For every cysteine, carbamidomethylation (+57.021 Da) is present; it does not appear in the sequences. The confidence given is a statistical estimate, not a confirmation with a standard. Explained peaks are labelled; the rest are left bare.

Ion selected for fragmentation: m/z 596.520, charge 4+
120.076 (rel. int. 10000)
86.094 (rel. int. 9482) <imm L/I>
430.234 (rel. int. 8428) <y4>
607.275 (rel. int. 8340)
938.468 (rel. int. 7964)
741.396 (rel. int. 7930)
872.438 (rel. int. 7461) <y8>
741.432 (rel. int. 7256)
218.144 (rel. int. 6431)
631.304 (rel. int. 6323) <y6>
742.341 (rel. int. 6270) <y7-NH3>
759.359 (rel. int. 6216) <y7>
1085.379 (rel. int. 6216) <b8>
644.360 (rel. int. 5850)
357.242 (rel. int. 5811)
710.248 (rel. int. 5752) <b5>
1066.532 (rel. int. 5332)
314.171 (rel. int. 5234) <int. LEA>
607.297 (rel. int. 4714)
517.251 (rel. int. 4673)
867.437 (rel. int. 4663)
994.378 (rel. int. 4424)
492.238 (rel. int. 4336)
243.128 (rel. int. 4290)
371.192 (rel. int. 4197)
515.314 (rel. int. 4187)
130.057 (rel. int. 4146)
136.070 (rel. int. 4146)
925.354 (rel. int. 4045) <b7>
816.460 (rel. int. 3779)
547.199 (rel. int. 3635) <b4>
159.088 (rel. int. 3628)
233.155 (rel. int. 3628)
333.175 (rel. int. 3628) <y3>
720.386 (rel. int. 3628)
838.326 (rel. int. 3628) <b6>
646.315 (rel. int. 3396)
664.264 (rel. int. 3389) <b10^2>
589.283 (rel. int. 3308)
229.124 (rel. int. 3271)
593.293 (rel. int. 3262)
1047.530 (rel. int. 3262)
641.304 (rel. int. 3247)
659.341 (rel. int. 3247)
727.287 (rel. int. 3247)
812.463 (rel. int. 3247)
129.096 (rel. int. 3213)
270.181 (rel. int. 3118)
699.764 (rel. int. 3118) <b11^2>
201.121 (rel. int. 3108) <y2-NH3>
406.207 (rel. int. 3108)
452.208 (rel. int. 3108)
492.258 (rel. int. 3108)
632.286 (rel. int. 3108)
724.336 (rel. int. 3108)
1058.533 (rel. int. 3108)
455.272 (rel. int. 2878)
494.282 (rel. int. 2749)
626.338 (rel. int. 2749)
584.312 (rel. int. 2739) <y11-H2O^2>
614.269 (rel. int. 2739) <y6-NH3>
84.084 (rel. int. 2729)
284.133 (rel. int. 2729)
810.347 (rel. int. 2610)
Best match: DMHYYQSCLEAILQNSPDAK, probability 99%
Chemical formula: C102H155N27O35S2; Monoisotopic mass: 2382.0620 Da; Matched intensity: 32%; Observed mass: 2382.051 Da; Residues whose order the peaks leave open: D1-Y4, L9-E10, N15-S16, D18-K20

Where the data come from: The sample under study is from Homo sapiens. Deep one-shot shotgun proteome profiling of an adult human dermal fibroblast cell line using a two-meter monolithic silica C18 capillary column without prefractionation. Triplicate measurements were merged to build a customised protein database for a project on iPS cells. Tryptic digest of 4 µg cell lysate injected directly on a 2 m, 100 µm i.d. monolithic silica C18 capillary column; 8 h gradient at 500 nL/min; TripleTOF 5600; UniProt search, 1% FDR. The peptides result from digestion with trypsin. The instrument used was TripleTOF 5600.